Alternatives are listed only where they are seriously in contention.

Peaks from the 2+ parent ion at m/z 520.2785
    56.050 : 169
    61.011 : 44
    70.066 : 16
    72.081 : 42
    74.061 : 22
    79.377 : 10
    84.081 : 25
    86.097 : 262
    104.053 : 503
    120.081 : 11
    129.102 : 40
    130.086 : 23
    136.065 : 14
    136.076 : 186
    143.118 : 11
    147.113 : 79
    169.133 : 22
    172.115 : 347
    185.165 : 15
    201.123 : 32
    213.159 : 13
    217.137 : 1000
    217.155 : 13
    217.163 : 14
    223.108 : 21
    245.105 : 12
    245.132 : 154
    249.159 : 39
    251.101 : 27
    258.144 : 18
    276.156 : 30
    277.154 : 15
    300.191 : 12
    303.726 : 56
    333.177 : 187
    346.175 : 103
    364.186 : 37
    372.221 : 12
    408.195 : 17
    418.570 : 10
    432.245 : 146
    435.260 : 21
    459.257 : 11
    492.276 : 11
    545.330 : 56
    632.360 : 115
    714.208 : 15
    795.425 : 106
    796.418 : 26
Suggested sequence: MLYSLVGEK
Reliability: near certain, 99%
Molecular formula: C47H78N10O14S | Share of listed intensity explained: 79% | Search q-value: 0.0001 | Order taken from the database: M1-L2
Peaks accounted for:
147.113	y1
276.156	y2
333.177	y3
432.245	y4
545.330	y5
632.360	y6
795.425	y7
245.132	b2
408.195	b3
129.102	y1-H2O
130.086	y1-NH3
258.144	y2-H2O
217.137	a2
185.165	internal LV-CO
201.123	internal SL
213.159	internal LV
223.108	internal YS-CO
249.159	internal LY-CO
251.101	internal YS
277.154	internal LY
300.191	internal SLV
346.175	internal LYS-H2O
364.186	internal LYS
72.081	imm V
84.081	imm K-NH3
86.097	imm L/I
104.053	imm M
136.076	imm Y

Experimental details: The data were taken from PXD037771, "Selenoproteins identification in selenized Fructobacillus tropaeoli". Species sampled: Fructobacillus tropaeoli. Recorded for this sample: strain: CRL 2034; material: cell-free extract; medium: MRSf; time: 24 h growth; extract: size-exclusion chromatography selenium peak fraction, trypsin digest. Protein digestion was performed with trypsin. Recorded with HCD fragmentation (instrument: Q Exactive HF).